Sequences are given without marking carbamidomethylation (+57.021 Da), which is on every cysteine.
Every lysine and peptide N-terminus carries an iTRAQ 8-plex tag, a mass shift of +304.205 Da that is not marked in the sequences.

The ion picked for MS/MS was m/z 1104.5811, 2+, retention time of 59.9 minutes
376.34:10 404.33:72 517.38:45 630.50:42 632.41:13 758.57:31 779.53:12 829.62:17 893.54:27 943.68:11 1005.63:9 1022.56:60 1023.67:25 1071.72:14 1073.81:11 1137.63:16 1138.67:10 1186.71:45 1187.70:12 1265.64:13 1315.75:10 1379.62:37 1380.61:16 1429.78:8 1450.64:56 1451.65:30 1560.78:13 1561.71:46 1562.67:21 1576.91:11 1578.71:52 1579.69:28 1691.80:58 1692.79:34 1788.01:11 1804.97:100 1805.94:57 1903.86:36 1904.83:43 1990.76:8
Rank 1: VLIQANQDENFGTTTPR - almost certain
PTMs: only the fixed ones
Molecular formula: C88[13C]7H154N27[15N]O32
Calculated mass: 2207.1489 Da
Explained intensity: 90%
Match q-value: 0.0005
Neutral mass: 2207.148 Da
Order not fixed by the main ion series: G12-R17
Peak annotations: 1804.97 is y16, 404.33 is b1, 1022.56 is y9, 1691.80 is y15, 1805.94 is y16 isotope, 1450.64 is y13, 1578.71 is y14, 1561.71 is y14-NH3, 1186.71 is b8, 517.38 is b2, 630.50 is b3, 1379.62 is y12, 1692.79 is y15 isotope, 758.57 is b4, 1451.65 is y13 isotope, 1579.69 is y14 isotope, 893.54 is y8, 1023.67 is y9 isotope, 1562.67 is y14-NH3 isotope, 829.62 is b5, 1137.63 is y10, 1380.61 is y12 isotope, 1071.72 is b7, 632.41 is y6, 1265.64 is y11, 1560.78 is y14-H2O, 779.53 is y7, 1187.70 is b8 isotope, 1576.91 is b11, 943.68 is b6, 1138.67 is y10 isotope, 1315.75 is b9, 376.34 is a1, 1429.78 is b10

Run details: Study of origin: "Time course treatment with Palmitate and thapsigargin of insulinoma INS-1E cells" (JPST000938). Organism of origin: Rattus rattus. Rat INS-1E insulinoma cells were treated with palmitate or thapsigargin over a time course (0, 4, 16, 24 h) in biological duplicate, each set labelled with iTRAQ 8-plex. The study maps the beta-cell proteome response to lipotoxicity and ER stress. The sample: material: INS-1E insulinoma cells; strain: INS-1E. The peptides result from digestion with trypsin. Fragmentation: CID; instrument: LTQ Orbitrap Velos. Fragment masses are of low resolution, good to about 0.5 m/z.